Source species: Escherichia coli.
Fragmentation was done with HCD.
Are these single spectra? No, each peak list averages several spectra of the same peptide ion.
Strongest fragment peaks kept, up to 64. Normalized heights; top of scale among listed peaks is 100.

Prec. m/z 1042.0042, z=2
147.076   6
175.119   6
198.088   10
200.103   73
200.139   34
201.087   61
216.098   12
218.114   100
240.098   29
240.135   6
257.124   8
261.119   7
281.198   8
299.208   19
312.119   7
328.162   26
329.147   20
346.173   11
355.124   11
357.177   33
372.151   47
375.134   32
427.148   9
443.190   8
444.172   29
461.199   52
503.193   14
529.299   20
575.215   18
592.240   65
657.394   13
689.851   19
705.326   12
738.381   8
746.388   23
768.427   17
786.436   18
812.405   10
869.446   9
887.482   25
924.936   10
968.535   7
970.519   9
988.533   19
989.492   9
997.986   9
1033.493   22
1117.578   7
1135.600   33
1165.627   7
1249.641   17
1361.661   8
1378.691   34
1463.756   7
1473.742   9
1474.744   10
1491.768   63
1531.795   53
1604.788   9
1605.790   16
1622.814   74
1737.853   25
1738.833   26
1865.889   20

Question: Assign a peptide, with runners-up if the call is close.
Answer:
  AKVTEKETTFNELMN[+0.9840]QQA (99%)

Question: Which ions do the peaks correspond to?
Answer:
m/z 200.10: y2-H2O+
m/z 200.14: b2+
m/z 201.09: y2-NH3+
m/z 218.11: y2+
m/z 257.12: internal-QQ
m/z 281.20: b3-H2O+
m/z 299.21: b3+
m/z 328.16: y3-H2O+
m/z 329.15: y3-NH3+
m/z 346.17: y3+
m/z 357.18: internal-NEL
m/z 372.15: internal-N[+0.9840]QQ
m/z 375.13: internal-MN[+0.9840]Q
m/z 443.19: y4-H2O+
m/z 444.17: y4-NH3+
m/z 461.20: y4+
m/z 503.19: internal-MN[+0.9840]QQ
m/z 529.30: b5+
m/z 575.22: y5-NH3+
m/z 592.24: y5+
m/z 657.39: b6+
m/z 689.85: b12++
m/z 705.33: y6+
m/z 746.39: b13++
m/z 768.43: b7-H2O+
m/z 786.44: b7+
m/z 887.48: b8+
m/z 924.94: b16-NH3++
m/z 970.52: b9-H2O+
m/z 988.53: b9+
m/z 1033.49: parent-NH3++
m/z 1135.60: b10+
m/z 1249.64: b11+
m/z 1361.66: b12-NH3+
m/z 1378.69: b12+
m/z 1463.76: a13+
m/z 1474.74: b13-NH3+
m/z 1491.77: b13+
m/z 1604.79: b14-H2O+
m/z 1605.79: b14-NH3+
m/z 1622.81: b14+
m/z 1737.85: b15+
m/z 1738.83: b15+ M+1
m/z 1865.89: b16+

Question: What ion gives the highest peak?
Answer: Ion: y2+. m/z: 218.114. Corresponds to the last 2 residues (QA), charge 1+.

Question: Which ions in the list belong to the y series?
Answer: y2, y3, y4, y5 and y6.

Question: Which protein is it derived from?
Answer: Trigger factor (tig, P0A850), residues 415 to 432.

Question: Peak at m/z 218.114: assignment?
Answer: The identity of the m/z 218.114 peak is y2+: the last 2 residues (QA), charge 1+.